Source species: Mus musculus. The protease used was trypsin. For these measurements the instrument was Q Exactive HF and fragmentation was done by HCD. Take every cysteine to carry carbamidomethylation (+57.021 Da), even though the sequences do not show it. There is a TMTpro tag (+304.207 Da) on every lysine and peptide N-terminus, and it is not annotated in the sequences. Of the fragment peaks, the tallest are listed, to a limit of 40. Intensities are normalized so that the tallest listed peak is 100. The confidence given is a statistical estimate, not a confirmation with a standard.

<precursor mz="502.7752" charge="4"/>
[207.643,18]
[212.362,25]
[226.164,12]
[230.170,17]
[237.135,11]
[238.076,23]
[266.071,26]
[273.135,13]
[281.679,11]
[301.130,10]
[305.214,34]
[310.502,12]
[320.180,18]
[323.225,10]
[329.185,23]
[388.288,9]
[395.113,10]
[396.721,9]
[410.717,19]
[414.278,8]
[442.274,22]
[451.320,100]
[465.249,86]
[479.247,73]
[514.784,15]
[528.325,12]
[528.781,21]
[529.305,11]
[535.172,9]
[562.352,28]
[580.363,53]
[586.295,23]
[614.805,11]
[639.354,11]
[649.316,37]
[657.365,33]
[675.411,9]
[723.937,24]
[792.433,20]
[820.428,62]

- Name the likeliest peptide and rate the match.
  HSQYHVDGSLEK
Confidence in the match: near certain

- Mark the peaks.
  y(1) 451.320; b(5)++ 479.247; b(4) 820.428; y(2) 580.363; b(9)-H2O++ 649.316; cleaved tag 305.214; b(3) 657.365; y(2)-H2O 562.352; b(7)++ 586.295; b(3)++ 329.185; b(1) 442.274; b(6)++ 528.781; a(4) 792.433; b(4)++ 410.717; b(3)-H2O++ 320.180; internal YH-CO 273.135; y(1)++ 226.164; b(8)++ 614.805; b(3)-H2O 639.354; y(2)-H2O++ 281.679; b(2) 529.305; internal HV 237.135; internal YH 301.130; a(1) 414.278